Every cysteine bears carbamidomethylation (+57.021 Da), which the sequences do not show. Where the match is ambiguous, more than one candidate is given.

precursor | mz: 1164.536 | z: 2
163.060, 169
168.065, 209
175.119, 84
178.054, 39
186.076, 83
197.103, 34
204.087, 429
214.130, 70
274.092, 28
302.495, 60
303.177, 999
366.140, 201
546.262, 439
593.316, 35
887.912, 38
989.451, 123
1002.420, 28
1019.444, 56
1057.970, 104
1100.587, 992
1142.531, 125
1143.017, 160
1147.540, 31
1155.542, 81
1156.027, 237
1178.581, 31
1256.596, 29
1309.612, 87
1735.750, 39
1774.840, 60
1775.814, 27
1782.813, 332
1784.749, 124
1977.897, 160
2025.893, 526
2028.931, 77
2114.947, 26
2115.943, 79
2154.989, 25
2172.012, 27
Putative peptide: GRPGPQPWCATTPNFDQDQR
Estimated confidence: high
Not ruled out: nothing close
Modifications: only the fixed ones; Molecular formula: C99H146N32O32S; Theoretical neutral mass: 2327.0502 Da; Intensity explained: 49%; Bond coverage: 6 of 19; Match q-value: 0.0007; Source protein: Coagulation factor XII (F12, P00748); Position in protein: 65-84
Labelled peaks: y1 (175.119) | b2-NH3 (197.103) | b2 (214.130) | y2 (303.177) | y4 (546.262) | b6 (593.316) | y8-NH3 (1002.420) | y8 (1019.444) | y18(2+) (1057.970) | p-H2O(2+) (1155.542) | p-NH3(2+) (1156.027) | b12 (1309.612) | y14 (1735.750) | b16 (1782.813) | b18 (2025.893) | y18 (2114.947)

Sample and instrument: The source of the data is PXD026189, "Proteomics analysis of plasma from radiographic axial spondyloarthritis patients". Sample from Homo sapiens. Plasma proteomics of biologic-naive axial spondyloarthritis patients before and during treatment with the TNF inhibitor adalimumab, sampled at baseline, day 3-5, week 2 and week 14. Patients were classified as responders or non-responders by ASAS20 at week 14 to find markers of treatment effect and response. The sample: material: depleted plasma; treatment: adalimumab; clinical group: axial spondyloarthritis, non-responder. Enzyme used for proteolysis: trypsin. Acquired on Q Exactive HF.